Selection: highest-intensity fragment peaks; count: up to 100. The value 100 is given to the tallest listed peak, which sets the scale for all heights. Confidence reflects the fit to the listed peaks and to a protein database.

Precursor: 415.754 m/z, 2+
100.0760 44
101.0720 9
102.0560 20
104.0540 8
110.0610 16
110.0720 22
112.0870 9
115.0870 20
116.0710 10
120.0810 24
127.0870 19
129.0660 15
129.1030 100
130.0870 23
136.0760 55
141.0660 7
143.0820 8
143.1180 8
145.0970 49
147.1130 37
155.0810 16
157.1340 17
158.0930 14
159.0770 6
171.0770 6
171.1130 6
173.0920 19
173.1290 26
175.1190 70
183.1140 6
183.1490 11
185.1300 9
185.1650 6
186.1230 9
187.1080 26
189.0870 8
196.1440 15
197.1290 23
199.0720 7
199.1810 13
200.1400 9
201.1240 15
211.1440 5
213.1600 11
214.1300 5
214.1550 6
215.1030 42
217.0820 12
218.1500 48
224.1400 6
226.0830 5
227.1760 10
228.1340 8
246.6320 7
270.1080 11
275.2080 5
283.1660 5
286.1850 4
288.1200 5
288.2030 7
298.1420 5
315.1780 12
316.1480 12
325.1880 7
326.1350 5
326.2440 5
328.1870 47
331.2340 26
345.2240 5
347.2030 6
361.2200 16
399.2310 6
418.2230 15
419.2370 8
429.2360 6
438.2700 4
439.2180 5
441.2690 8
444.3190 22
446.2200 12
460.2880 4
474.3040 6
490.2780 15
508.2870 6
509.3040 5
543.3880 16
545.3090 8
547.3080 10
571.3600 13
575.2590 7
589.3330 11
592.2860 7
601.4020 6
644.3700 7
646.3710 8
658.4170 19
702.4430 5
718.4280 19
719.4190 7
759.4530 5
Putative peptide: ATDVLIAK, 0.99
Chemical formula: C37H67N9O12 | Calculated monoisotopic mass: 829.4909 Da | Cleavages seen: 6 of 7 | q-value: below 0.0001 | Protein match: Small ribosomal subunit protein bS1m (mrp51, A7UWX2) | Taxon: Neurospora crassa | Order taken from the database: A1-T2
Assignments:
  129.10 y1-H2O+
  130.09 y1-NH3+
  145.10 a2+
  147.11 y1+
  155.08 b2-H2O+
  173.09 b2+
  200.14 y2-H2O+
  201.12 y2-NH3+
  218.15 y2+
  270.11 b3-H2O+
  288.12 b3+
  298.14 TDV-H2O internal
  316.15 TDV internal
  326.24 VLI internal
  328.19 DVL internal
  331.23 y3+
  429.24 TDVL internal
  441.27 DVLI internal
  444.32 y4+
  543.39 y5+
  658.42 y6+

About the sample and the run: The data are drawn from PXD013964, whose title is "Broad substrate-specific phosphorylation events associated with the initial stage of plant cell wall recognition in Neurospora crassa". Sampled organism(s): Neurospora crassa. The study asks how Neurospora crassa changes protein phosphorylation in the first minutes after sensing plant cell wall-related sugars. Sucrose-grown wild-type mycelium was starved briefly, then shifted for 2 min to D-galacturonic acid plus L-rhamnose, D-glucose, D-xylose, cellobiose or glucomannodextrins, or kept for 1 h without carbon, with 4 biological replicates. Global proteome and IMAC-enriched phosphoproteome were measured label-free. Conditions of this sample: strain: FGSC 2489; genotype: wild type; medium: Vogel's salts, pre-grown on 2% sucrose; treatment: D-galacturonic acid + L-rhamnose; dose: 1 mM each; time: 2 minute. The sample was digested using trypsin. Measurements were performed with Q Exactive as the instrument.